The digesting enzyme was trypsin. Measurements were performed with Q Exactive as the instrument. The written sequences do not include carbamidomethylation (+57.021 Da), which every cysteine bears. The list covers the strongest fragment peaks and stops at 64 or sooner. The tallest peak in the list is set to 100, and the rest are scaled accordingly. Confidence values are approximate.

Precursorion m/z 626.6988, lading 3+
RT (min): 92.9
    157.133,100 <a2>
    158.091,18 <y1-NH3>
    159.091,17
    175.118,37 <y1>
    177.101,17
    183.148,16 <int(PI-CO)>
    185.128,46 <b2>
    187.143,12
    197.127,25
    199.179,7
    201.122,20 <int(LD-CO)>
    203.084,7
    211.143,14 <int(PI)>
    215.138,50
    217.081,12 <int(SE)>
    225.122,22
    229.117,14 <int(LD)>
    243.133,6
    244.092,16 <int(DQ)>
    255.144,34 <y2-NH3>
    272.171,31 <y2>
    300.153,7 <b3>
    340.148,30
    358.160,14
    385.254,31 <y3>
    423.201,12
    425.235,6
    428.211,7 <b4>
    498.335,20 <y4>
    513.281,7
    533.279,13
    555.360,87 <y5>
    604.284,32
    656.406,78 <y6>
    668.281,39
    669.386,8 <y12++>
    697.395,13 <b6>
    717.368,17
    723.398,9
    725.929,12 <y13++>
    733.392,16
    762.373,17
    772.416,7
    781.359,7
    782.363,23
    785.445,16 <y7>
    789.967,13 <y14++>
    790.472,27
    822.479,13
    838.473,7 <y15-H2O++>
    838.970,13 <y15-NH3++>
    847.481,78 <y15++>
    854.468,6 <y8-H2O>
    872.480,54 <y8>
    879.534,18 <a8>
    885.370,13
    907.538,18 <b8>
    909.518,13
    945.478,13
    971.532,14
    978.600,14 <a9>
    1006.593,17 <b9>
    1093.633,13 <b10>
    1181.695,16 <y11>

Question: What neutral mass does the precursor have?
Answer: The calculation (m/z − 1.00728) × 3 returns 1877.075 Da.

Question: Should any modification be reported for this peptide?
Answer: None.

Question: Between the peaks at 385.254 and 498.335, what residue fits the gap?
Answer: Here the gap is 113.081, a match for leucine or isoleucine (L/I) with its residue mass of 113.084.

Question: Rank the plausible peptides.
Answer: ALDQIRPIVSETGILPR
Match probability: 0.99

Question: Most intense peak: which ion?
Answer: At m/z 157.133 the ion is a2, which denotes the first 2 residues (AL), charge 1+, minus CO.

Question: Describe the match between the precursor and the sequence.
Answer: A theoretical m/z of 626.6984 puts the error at +0.6 ppm.

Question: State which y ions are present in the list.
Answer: y1, y2, y3, y4, y5, y6, y7, y8, y11, y12, y13, y14 and y15.